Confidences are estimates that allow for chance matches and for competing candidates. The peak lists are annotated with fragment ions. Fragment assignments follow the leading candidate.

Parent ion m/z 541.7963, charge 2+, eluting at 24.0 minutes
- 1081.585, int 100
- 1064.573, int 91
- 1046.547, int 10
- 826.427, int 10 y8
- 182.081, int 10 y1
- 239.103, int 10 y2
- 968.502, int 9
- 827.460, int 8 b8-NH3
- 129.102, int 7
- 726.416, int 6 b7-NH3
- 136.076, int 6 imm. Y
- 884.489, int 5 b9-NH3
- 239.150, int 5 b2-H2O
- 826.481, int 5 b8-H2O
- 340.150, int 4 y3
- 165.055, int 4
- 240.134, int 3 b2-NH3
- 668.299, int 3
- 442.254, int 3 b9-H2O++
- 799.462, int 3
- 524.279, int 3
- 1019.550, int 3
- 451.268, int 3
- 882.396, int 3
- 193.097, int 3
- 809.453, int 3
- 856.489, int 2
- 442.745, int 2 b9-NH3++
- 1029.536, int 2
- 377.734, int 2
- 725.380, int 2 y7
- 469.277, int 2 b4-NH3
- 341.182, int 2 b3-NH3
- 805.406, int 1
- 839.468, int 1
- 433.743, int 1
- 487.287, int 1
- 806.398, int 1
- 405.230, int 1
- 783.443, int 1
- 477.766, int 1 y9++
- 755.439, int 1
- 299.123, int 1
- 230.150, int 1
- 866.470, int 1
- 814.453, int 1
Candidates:
* QKTKSGLTGY (99%)
Precursor mass error: +1.2 ppm
Explained intensity: 24%
From protein: Signal recognition particle subunit SRP68 (SRP68, Q9UHB9)
Neutral mass: 1081.578 Da
Order taken from the database: K4-L7

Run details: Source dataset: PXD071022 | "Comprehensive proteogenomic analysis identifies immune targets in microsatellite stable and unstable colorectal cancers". Species: Homo sapiens. Enzyme: none (no digestion step). Analysis was carried out on Orbitrap Ascend.